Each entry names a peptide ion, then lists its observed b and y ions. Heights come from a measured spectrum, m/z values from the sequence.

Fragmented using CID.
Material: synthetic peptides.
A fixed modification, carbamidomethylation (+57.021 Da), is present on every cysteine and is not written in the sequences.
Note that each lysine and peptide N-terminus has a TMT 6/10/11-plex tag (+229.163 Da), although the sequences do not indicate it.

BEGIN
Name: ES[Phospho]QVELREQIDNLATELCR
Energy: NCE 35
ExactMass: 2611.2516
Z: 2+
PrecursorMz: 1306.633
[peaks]
[448.234,5%] "y3"
[577.276,2%] "y4"
[678.324,2%] "y5"
[731.354,2%] "y12(2+)"
[749.361,3%] "y6"
[753.338,2%] "b4"
[862.445,3%] "y7"
[865.946,3%] "y14(2+)"
[882.381,5%] "b5"
[930.468,2%] "y15(2+)"
[932.456,2%] "b13(2+)"
[976.488,100%] "y8"
[980.002,1%] "y16(2+)"
[995.465,2%] "b6"
[1018.499,2%] "b15(2+)"
[1044.031,6%] "y17(2+)"
[1091.515,6%] "y9"
[1127.530,5%] "y18(2+)"
[1139.562,2%] "b17(2+)"
[1151.566,3%] "b7"
[1204.599,6%] "y10"
[1219.577,4%] "b18(2+)"
[1280.609,2%] "b8"
[1332.658,6%] "y11"
[1408.667,1%] "b9"
[1461.700,5%] "y12"
[1521.751,4%] "b10"
[1617.801,3%] "y13"
[1636.778,25%] "b11"
[1730.885,9%] "y14"
[1859.928,1%] "y15"
[1958.996,1%] "y16"
END

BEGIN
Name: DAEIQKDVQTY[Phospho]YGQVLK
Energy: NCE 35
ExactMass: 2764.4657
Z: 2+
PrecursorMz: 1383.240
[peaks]
[489.360,14%] "y2"
[545.277,10%] "b3"
[588.428,7%] "y3"
[658.361,7%] "b4"
[716.487,4%] "y4"
[743.419,1%] "b9(2+)"
[773.508,12%] "y5"
[786.419,9%] "b5"
[793.943,2%] "b10(2+)"
[915.458,4%] "b11(2+)"
[936.572,19%] "y6"
[990.534,5%] "y12(2+)"
[996.990,4%] "b12(2+)"
[1025.500,7%] "b13(2+)"
[1054.563,2%] "y13(2+)"
[1089.530,14%] "b14(2+)"
[1111.105,16%] "y14(2+)"
[1139.064,8%] "b15(2+)"
[1143.677,24%] "b6"
[1175.627,5%] "y15(2+)"
[1179.601,11%] "y7"
[1195.606,10%] "b16(2+)"
[1211.145,62%] "y16(2+)"
[1258.704,100%] "b7"
[1280.649,20%] "y8"
[1357.773,24%] "b8"
[1408.708,1%] "y9"
[1485.831,21%] "b9"
[1507.776,52%] "y10"
[1586.879,6%] "b10"
[1622.803,16%] "y11"
[1829.909,4%] "b11"
[1980.061,5%] "y12"
[1992.972,8%] "b12"
END

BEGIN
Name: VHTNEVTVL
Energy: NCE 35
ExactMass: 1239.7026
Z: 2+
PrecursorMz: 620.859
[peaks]
[231.170,3%] "y2"
[332.218,6%] "y3"
[341.198,3%] "b4(2+)"
[405.719,30%] "b5(2+)"
[455.253,48%] "b6(2+)"
[466.298,3%] "b2"
[505.777,94%] "b7(2+)"
[555.311,100%] "b8(2+)"
[681.388,3%] "b4"
[810.431,9%] "b5"
[909.499,39%] "b6"
[1010.547,9%] "b7"
END

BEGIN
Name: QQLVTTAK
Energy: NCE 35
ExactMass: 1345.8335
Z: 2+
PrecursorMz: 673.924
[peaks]
[358.229,36%] "b1"
[376.276,50%] "y1"
[431.284,2%] "y6(2+)"
[447.313,32%] "y2"
[486.287,68%] "b2"
[548.361,34%] "y3"
[599.371,79%] "b3"
[649.408,100%] "y4"
[698.440,71%] "b4"
[748.477,65%] "y5"
[799.488,21%] "b5"
[861.561,48%] "y6"
[900.535,13%] "b6"
[971.572,22%] "b7"
[989.619,62%] "y7"
END

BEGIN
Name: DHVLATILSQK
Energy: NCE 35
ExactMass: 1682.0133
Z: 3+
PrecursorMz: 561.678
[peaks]
[252.671,1%] "y2(2+)"
[296.187,2%] "y3(2+)"
[347.708,2%] "b4(2+)"
[352.729,2%] "y4(2+)"
[376.276,31%] "y1"
[383.226,3%] "b5(2+)"
[409.271,2%] "y5(2+)"
[433.750,9%] "b6(2+)"
[459.795,10%] "y6(2+)"
[482.256,5%] "b2"
[490.292,35%] "b7(2+)"
[495.313,2%] "y7(2+)"
[504.334,43%] "y2"
[546.834,100%] "b8(2+)"
[551.855,6%] "y8(2+)"
[581.324,25%] "b3"
[590.350,61%] "b9(2+)"
[591.366,45%] "y3"
[601.390,3%] "y9(2+)"
[654.380,13%] "b10(2+)"
[669.919,2%] "y10(2+)"
[694.409,3%] "b4"
[704.450,17%] "y4"
[765.446,5%] "b5"
[817.534,1%] "y5"
[866.493,1%] "b6"
[979.577,2%] "b7"
END

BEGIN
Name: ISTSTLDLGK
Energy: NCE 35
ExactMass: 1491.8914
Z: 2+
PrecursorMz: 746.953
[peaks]
[343.254,17%] "b1"
[376.276,10%] "y1"
[430.286,8%] "b2"
[433.297,19%] "y2"
[531.334,9%] "b3"
[532.313,2%] "y8(2+)"
[546.381,100%] "y3"
[618.366,9%] "b4"
[661.408,22%] "y4"
[719.414,12%] "b5"
[774.492,12%] "y5"
[832.498,13%] "b6"
[875.540,13%] "y6"
[947.525,93%] "b7"
[962.572,16%] "y7"
[1060.609,11%] "b8"
[1063.620,14%] "y8"
[1117.630,6%] "b9"
[1150.652,43%] "y9"
END

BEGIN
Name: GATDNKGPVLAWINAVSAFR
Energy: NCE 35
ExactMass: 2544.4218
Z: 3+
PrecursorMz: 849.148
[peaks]
[287.192,5%] "b1"
[290.166,1%] "y5(2+)"
[322.187,2%] "y2"
[325.685,2%] "y6(2+)"
[358.229,6%] "b2"
[393.224,6%] "y3"
[439.248,1%] "y8(2+)"
[459.276,10%] "b3"
[480.257,7%] "y4"
[523.306,16%] "b6(2+)"
[532.288,5%] "y9(2+)"
[551.816,20%] "b7(2+)"
[567.806,3%] "y10(2+)"
[574.303,88%] "b4"
[579.325,15%] "y5"
[600.343,10%] "b8(2+)"
[624.348,1%] "y11(2+)"
[650.362,100%] "y6"
[688.346,12%] "b5"
[706.419,76%] "b10(2+)"
[741.938,61%] "b11(2+)"
[750.920,5%] "y14(2+)"
[764.405,35%] "y7"
[834.977,40%] "b12(2+)"
[877.489,33%] "y8"
[891.519,31%] "b13(2+)"
[929.549,12%] "y15(2+)"
[948.541,32%] "b14(2+)"
[984.059,33%] "b15(2+)"
[986.570,92%] "y16(2+)"
[1033.594,15%] "b16(2+)"
[1044.084,15%] "y17(2+)"
[1045.604,9%] "b6"
[1063.568,42%] "y9"
[1077.110,7%] "b17(2+)"
[1094.607,6%] "y18(2+)"
[1102.626,8%] "b7"
[1112.628,8%] "b18(2+)"
[1130.126,9%] "y19(2+)"
[1134.605,45%] "y10"
[1186.162,38%] "b19(2+)"
[1247.690,32%] "y11"
[1346.758,3%] "y12"
[1443.811,16%] "y13"
[1482.868,2%] "b11"
[1500.832,7%] "y14"
END